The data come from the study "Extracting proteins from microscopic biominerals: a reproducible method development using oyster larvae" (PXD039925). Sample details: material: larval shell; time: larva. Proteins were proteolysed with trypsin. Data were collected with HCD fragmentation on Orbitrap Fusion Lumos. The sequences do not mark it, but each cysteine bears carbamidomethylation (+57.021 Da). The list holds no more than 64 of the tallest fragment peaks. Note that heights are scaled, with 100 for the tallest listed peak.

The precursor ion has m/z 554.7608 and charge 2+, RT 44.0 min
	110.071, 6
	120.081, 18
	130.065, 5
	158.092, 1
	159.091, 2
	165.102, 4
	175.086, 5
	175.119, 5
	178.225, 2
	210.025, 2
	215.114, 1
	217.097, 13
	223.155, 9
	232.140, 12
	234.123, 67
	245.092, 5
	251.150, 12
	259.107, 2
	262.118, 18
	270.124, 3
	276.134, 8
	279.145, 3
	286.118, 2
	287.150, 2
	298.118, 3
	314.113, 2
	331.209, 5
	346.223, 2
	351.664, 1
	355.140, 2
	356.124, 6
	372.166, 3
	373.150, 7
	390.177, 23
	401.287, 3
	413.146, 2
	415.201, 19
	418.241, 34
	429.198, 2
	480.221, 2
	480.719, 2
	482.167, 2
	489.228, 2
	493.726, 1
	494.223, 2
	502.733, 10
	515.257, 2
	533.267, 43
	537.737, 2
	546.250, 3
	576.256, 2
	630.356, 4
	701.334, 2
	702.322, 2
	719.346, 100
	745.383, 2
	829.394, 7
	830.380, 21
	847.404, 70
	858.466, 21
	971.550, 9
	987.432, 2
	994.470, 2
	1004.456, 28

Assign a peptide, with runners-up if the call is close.
1. NFQWDSVGR (confidence 0.99)

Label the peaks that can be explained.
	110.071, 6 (none)
	120.081, 18 (imm(F))
	130.065, 5 (none)
	158.092, 1 (y1-17)
	159.091, 2 (imm(W))
	165.102, 4 (none)
	175.086, 5 (none)
	175.119, 5 (y1)
	178.225, 2 (none)
	210.025, 2 (none)
	215.114, 1 (y2-17)
	217.097, 13 (none)
	223.155, 9 (none)
	232.140, 12 (y2)
	234.123, 67 (a2)
	245.092, 5 (b2-17)
	251.150, 12 (none)
	259.107, 2 (none)
	262.118, 18 (b2)
	270.124, 3 (none)
	276.134, 8 (internal FQ)
	279.145, 3 (none)
	286.118, 2 (none)
	287.150, 2 (none)
	298.118, 3 (none)
	314.113, 2 (none)
	331.209, 5 (y3)
	346.223, 2 (none)
	351.664, 1 (y6-17^2+)
	355.140, 2 (none)
	356.124, 6 (none)
	372.166, 3 (b3-18)
	373.150, 7 (b3-17)
	390.177, 23 (b3)
	401.287, 3 (none)
	413.146, 2 (none)
	415.201, 19 (y7-18^2+)
	418.241, 34 (y4)
	429.198, 2 (none)
	480.221, 2 (none)
	480.719, 2 (none)
	482.167, 2 (none)
	489.228, 2 (y8-17^2+)
	493.726, 1 (none)
	494.223, 2 (none)
	502.733, 10 (none)
	515.257, 2 (y5-18)
	533.267, 43 (y5)
	537.737, 2 (none)
	546.250, 3 (precursor-17^2+)
	576.256, 2 (b4)
	630.356, 4 (none)
	701.334, 2 (y6-18)
	702.322, 2 (y6-17)
	719.346, 100 (y6)
	745.383, 2 (none)
	829.394, 7 (y7-18)
	830.380, 21 (y7-17)
	847.404, 70 (y7)
	858.466, 21 (none)
	971.550, 9 (none)
	987.432, 2 (none)
	994.470, 2 (y8)
	1004.456, 28 (none)
Likely also present: HLLDNDLIR [z=2] - b2 251.150, y3 401.287, y5 630.356, y6 745.383, y7 858.466, y8 971.550